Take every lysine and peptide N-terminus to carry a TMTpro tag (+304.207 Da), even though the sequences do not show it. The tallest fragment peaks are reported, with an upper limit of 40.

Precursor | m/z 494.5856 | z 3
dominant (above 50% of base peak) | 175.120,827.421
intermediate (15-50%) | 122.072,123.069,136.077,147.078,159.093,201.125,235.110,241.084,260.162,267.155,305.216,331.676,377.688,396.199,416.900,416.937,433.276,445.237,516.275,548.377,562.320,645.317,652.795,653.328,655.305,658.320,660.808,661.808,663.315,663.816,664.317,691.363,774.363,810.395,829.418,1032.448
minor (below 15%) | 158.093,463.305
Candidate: QEEEEAMRR
Estimated confidence: 0.99
Also possible: n/a
Theoretical neutral mass: 1480.7265 Da | Intensity explained: 37% | Cleavages seen: 6 of 8 | Source protein: YTH domain-containing family protein 3 (Ythdf3, Q8BYK6) | Residues: 570-578 | Neutral mass: 1480.735 Da | Residues whose order the peaks leave open: A6-R8
Marked peaks:
ion	m/z
y1-NH3+	158.093
y1+	175.120
y4++	267.155
cleaved tag	305.216
y5++	331.676
y6++	396.199
b1+	433.276
y3-NH3+	445.237
y4-NH3+	516.275
b2+	562.320
y5-NH3+	645.317
b3+	691.363
y6-NH3+	774.363
y8-NH3+	1032.448

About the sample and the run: Sample organism: Mus musculus. Sample details: run type: fraction series; material: hippocampus; fraction: 8. Digestion was done with trypsin. For these measurements the instrument was Orbitrap Exploris 480 and fragmentation was done by HCD.